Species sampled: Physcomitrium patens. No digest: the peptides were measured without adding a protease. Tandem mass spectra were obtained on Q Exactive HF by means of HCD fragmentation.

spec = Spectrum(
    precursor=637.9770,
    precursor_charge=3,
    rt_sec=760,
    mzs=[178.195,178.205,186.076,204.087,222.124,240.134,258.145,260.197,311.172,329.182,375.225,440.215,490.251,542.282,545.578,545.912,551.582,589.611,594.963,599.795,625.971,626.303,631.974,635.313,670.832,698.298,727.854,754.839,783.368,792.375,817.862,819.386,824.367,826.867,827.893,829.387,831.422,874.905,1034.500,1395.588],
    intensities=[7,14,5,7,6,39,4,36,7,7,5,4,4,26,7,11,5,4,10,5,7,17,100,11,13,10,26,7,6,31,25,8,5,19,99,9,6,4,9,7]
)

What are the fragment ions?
[(260.197, "y2"), (375.225, "y3"), (542.282, "y10²⁺"), (599.795, "y11²⁺"), (635.313, "y12²⁺"), (670.832, "y13²⁺"), (727.854, "y14²⁺"), (792.375, "y15²⁺"), (827.893, "y16²⁺"), (594.963, "y17³⁺"), (258.145, "b2"), (329.182, "b3"), (826.867, "b16²⁺"), (626.303, "y12-H2O²⁺"), (783.368, "y15-H2O²⁺"), (819.386, "y16-NH3²⁺"), (240.134, "b2-H2O"), (311.172, "b3-H2O"), (440.215, "b4-H2O"), (817.862, "b16-H2O²⁺"), (874.905, "b17-NH3²⁺"), (631.974, "prec-H2O³⁺")]

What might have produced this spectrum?
1) EKAENAADGARDTAHDLK (99%)